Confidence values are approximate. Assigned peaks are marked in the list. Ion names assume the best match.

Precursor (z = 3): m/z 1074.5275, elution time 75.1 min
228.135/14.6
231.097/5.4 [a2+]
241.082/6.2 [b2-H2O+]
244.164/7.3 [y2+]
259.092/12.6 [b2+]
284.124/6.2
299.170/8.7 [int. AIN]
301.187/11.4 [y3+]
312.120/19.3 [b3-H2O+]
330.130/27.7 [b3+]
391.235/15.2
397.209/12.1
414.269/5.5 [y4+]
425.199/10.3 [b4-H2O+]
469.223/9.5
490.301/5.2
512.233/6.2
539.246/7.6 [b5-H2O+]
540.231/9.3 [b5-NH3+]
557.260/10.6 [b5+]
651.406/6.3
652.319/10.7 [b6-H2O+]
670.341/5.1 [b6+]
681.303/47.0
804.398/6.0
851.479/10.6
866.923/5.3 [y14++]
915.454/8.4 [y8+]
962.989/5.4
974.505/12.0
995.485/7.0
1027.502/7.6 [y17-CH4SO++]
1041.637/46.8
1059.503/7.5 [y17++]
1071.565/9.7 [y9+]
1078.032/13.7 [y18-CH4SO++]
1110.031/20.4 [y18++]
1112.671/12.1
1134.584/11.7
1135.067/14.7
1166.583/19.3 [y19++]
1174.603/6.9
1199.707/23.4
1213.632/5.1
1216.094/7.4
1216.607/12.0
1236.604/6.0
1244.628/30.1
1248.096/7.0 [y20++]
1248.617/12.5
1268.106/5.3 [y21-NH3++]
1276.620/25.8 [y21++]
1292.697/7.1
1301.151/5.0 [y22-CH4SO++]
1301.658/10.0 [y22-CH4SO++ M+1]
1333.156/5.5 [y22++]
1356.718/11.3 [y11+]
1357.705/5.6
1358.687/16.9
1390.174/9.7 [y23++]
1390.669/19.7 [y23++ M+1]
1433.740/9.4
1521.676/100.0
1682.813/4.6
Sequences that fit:
  EEAINLGYLTEQQFNDWVRPEQM(+15.99)LGPK [99%]
Chemical formula: C143H217N37O46S; Error: +3.3 ppm; Bonds covered: 16 of 26; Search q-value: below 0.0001; Protein's organism: Drosophila melanogaster; Precursor neutral mass: 3220.561 Da; Stretches of unproven order: E11-Q13, F14-D16, W17-V18, P20-M23, P26-K27

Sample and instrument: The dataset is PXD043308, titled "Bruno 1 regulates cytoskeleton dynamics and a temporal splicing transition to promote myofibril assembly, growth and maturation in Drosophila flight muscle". The biological material was derived from Drosophila melanogaster. Sample details: material: flight muscle. Protease used: trypsin. Spectra were acquired by HCD fragmentation; the instrument was Q Exactive HF.